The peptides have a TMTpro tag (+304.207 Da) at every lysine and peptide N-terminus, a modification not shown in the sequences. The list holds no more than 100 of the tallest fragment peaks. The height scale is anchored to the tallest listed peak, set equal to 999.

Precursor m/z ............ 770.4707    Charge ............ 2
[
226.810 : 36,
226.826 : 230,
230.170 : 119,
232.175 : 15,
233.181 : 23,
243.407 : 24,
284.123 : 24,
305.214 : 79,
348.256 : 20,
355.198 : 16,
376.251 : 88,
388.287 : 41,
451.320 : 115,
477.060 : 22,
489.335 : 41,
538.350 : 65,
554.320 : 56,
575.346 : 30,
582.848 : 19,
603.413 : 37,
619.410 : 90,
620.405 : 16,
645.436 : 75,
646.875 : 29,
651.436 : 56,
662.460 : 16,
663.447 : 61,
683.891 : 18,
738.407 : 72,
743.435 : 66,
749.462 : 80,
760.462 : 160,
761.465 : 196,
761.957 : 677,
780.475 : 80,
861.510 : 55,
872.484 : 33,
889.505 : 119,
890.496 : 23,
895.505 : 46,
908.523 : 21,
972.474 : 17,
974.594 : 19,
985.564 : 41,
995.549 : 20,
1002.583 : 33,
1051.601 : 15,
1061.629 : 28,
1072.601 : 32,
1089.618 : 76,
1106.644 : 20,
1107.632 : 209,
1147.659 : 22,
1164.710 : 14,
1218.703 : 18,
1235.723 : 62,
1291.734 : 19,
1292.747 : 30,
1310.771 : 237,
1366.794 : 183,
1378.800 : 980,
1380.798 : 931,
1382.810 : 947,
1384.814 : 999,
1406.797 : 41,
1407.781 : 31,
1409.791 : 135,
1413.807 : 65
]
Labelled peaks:
451.320  y1 +K
538.350  y2 +S
651.436  y3 +L
780.475  y4 +E
895.505  y5 +D
1051.601  y6 +R
582.848  y7²⁺ +I
376.251  b1 +A
489.335  b2 +I
645.436  b3 +R
760.462  b4 +D
889.505  b5 +E
1002.583  b6 +L
1089.618  b7 +S
1147.659  y7-NH3
743.435  b4-NH3
872.484  b5-NH3
985.564  b6-NH3
1072.601  b7-NH3
348.256  a1
861.510  a5
974.594  a6
1061.629  a7
761.465  precursor-H2O²⁺
761.957  precursor-NH3²⁺
305.214  intact tag
Best candidate: AIRDELSK
Estimated probability: 99%
Mods: only the fixed ones
Formula: C55[13C]14H120N14[15N]4O20
Calculated monoisotopic mass: 1538.9277 Da
Precursor error: -0.6 ppm
Explained intensity: 27%
Cleavages seen: 7 of 7
Protein match: Branched-chain amino acid ABC transporter, amino acid-binding protein (Bd3385, Q6MHZ9)
Location: 325-332
Observed mass: 1538.927 Da
Residues the ladder does not order: none

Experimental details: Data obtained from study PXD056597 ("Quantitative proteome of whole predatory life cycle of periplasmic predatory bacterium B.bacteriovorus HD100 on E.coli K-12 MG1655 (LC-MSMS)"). The material is from Bdellovibrio bacteriovorus HD100. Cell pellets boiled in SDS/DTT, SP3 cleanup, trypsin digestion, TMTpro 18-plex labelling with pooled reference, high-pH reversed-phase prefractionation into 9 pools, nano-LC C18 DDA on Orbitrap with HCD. Recorded for this sample: strain: HD100 and K-12 MG1655; material: cell pellet; genotype: wild type; medium: Ca/HEPES buffer. Protease used: trypsin. Acquisition was done on Orbitrap Fusion Lumos.